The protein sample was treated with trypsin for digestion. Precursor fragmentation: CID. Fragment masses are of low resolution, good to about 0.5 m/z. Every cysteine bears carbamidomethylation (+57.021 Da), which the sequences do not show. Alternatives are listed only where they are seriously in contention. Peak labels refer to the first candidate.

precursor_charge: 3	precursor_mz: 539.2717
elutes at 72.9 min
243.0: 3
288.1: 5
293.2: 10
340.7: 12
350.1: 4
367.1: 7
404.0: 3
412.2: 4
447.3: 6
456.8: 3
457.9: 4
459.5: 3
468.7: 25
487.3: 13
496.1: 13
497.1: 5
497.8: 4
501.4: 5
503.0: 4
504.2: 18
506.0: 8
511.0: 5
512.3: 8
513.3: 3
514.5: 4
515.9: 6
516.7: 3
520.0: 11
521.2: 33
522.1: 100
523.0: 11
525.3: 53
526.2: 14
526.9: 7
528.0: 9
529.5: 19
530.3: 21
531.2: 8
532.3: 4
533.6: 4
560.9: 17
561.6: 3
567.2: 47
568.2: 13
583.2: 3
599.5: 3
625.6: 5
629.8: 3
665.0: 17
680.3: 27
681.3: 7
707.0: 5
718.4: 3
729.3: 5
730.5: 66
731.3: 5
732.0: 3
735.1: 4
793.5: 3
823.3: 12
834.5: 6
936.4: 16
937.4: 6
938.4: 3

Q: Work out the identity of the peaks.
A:
m/z 288.1: b3
m/z 340.7: y6++
m/z 350.1: y3-NH3
m/z 367.1: y3
m/z 468.7: b9++
m/z 496.1: y4
m/z 497.1: y4 M+1
m/z 504.2: b5-H2O
m/z 522.1: b5
m/z 523.0: b5 M+1
m/z 525.3: b10++
m/z 560.9: b11++
m/z 567.2: y5
m/z 568.2: y5 M+1
m/z 583.2: y11++
m/z 665.0: y12++
m/z 680.3: y6
m/z 681.3: y6 M+1
m/z 730.5: y13++
m/z 793.5: y7
m/z 823.3: b8
m/z 936.4: b9
m/z 937.4: b9 M+1

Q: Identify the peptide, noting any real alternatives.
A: GVMYATEALLAEYGK 99%

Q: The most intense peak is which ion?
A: Assignment for m/z 522.1: b5, i.e. the first 5 residues (GVMYA), charge 1+.

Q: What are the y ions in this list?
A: y3, y4, y5, y6, y7, y11, y12 and y13.

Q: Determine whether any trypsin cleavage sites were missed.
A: None were missed.

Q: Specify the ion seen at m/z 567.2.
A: m/z 567.2 is identified as y5, representing the last 5 residues (AEYGK), charge 1+.